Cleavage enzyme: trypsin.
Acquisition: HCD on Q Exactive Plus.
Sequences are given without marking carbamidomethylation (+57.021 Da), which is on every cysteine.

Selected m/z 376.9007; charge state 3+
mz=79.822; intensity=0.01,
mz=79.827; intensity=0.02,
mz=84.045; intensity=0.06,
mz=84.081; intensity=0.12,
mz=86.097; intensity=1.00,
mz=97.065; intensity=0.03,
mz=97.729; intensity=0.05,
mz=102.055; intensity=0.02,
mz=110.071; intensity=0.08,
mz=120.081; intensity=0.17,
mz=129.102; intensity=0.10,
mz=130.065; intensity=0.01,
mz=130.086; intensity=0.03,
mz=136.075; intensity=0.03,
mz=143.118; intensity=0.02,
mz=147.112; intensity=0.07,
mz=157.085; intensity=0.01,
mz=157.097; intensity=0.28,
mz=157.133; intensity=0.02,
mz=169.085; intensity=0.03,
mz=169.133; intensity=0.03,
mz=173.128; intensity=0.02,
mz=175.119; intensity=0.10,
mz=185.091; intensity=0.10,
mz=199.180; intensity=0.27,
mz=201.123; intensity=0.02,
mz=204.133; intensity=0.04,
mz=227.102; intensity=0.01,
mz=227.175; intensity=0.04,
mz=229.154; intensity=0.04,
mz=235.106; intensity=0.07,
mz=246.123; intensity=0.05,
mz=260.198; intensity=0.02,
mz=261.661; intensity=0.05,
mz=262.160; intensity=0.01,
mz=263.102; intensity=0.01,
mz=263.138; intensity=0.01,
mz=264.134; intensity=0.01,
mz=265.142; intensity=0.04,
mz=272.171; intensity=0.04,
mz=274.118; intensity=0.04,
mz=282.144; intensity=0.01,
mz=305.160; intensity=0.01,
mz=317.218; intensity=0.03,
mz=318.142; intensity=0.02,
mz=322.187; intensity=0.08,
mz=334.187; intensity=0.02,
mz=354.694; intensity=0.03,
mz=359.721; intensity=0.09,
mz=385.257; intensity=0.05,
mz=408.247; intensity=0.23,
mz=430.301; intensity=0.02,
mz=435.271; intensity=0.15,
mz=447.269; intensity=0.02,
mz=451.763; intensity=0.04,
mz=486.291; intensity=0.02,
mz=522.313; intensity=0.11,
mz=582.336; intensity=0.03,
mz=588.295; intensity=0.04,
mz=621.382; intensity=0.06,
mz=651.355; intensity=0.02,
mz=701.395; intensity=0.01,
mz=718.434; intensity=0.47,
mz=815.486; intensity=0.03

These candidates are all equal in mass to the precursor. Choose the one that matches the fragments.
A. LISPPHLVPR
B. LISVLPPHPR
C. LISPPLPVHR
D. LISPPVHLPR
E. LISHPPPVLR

Select D (LISPPVHLPR). Match counts for b and y ions: 9 for A, 6 for B, 8 for C, 12 for D and 5 for E.

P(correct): 0.99
Fragment ions: 86.097 is imm(L/I); 110.071 is imm(H); 157.097 is SP-CO internal; 173.128 is IS-CO internal; 175.119 is y1; 185.091 is SP internal; 199.180 is a2; 201.123 is IS internal; 227.175 is b2; 261.661 is y4++; 264.134 is SPP-H2O internal; 272.171 is y2; 282.144 is SPP internal; 334.187 is PVH internal; 359.721 is y6++; 385.257 is y3; 408.247 is y7++; 447.269 is PVHL internal; 451.763 is y8++; 522.313 is y4; 621.382 is y5; 718.434 is y6; 815.486 is y7